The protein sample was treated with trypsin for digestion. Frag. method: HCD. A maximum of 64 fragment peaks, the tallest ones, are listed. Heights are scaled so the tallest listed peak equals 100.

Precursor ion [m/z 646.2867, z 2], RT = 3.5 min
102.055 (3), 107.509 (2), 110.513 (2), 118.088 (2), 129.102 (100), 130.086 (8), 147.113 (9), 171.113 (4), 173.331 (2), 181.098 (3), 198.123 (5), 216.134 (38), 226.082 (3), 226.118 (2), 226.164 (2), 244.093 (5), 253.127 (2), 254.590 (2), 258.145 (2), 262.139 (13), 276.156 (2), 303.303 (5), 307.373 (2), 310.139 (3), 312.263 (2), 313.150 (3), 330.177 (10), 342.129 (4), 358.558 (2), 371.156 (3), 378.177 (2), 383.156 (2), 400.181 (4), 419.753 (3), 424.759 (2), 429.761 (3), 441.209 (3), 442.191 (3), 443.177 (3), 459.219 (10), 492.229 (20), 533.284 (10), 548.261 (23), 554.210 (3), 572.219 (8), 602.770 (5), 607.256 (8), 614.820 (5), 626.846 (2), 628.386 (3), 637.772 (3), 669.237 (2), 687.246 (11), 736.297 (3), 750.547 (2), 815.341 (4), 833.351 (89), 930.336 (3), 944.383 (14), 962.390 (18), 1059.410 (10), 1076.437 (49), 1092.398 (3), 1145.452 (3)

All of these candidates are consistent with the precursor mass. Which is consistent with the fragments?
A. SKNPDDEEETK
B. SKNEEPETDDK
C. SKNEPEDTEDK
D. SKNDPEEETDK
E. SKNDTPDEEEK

Final answer: C, SKNEPEDTEDK.

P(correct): 99%
Annotation:
129.102 y1-H2O
833.351 y7
1076.437 y9
216.134 b2
492.229 y4
962.390 y8
944.383 y8-H2O
262.139 y2
687.246 PEDTED internal
1059.410 y9-NH3
459.219 b4
330.177 b3
147.113 y1
607.256 y5
130.086 y1-NH3
572.219 PEDTE internal
602.770 y10++
198.123 b2-H2O
244.093 NE internal
815.341 y7-H2O
342.129 PED internal
443.177 PEDT internal
442.191 b4-NH3
102.055 imm. E
313.150 b3-NH3
736.297 y6
637.772 parent-NH3++
441.209 b4-H2O
1145.452 b10
226.082 NE-H2O internal